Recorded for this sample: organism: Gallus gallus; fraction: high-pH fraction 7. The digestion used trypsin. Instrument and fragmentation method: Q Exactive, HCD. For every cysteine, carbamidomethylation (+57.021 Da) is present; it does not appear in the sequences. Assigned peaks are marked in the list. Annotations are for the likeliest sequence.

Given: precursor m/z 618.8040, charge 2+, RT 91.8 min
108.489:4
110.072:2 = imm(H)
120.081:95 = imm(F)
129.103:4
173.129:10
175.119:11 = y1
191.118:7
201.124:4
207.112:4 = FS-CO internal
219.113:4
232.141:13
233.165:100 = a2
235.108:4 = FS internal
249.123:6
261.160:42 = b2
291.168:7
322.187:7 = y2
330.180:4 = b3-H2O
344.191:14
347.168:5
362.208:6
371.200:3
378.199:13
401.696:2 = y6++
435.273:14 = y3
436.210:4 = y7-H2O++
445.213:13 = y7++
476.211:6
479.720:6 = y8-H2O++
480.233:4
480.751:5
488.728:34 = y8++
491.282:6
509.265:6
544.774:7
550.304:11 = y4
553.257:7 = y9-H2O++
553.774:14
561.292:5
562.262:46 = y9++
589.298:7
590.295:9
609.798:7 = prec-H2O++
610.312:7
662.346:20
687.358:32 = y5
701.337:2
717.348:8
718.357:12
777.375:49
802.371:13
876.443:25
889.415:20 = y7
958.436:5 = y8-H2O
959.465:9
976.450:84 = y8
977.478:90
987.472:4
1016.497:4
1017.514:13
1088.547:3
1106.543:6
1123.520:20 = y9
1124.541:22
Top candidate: IFSSDHDIFR
Certainty: 0.99
Elemental formula: C56H81N15O17 | Precursor error: -0.0 ppm | Matched intensity: 56% | Backbone bonds with an ion: 9 of 9 | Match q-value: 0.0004 | Residues whose order the peaks leave open: none
Apparently also in the isolation window: IFTVDGNLSSGK, charge 2, m/z 619.32; its peaks: 291.168 y3 | 362.208 b3 | 378.199 y4 | 491.282 y5 | 662.346 y7 | 777.375 y8 | 876.443 y9